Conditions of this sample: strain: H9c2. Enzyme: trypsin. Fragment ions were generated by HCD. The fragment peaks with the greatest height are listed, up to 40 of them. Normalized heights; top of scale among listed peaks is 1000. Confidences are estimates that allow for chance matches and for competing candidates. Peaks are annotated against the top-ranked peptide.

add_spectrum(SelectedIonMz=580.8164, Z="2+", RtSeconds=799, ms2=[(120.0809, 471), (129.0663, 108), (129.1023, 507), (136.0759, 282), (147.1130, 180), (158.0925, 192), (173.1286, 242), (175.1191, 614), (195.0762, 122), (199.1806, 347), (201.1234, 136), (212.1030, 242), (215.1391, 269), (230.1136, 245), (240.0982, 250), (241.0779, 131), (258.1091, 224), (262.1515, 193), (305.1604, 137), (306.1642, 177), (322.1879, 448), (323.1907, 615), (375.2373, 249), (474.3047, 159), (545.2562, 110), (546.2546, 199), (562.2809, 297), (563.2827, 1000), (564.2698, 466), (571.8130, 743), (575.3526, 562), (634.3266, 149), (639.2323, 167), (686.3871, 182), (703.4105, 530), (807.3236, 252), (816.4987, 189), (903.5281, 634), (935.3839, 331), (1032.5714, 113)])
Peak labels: 175.1191 -> y1 +R; 262.1515 -> y2 +S; 375.2373 -> y3 +L; 474.3047 -> y4 +V; 575.3526 -> y5 +T; 703.4105 -> y6 +Q; 816.4987 -> y7 +L; 903.5281 -> y8 +S; 1032.5714 -> y9 +E; 258.1091 -> b2 +QE; 158.0925 -> y1-NH3; 686.3871 -> y6-NH3; 240.0982 -> b2-H2O; 230.1136 -> a2; 571.8130 -> prec-H2O^2; 173.1286 -> int SL-CO; 201.1234 -> int SL
Candidates:
* QESLQTVLSR: very strong
Elemental formula: C48H85N15O18
Theoretical neutral mass: 1159.6197 Da
Precursor error: -1.3 ppm
Cleavages seen: 9 of 9
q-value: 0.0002
Neutral mass: 1159.618 Da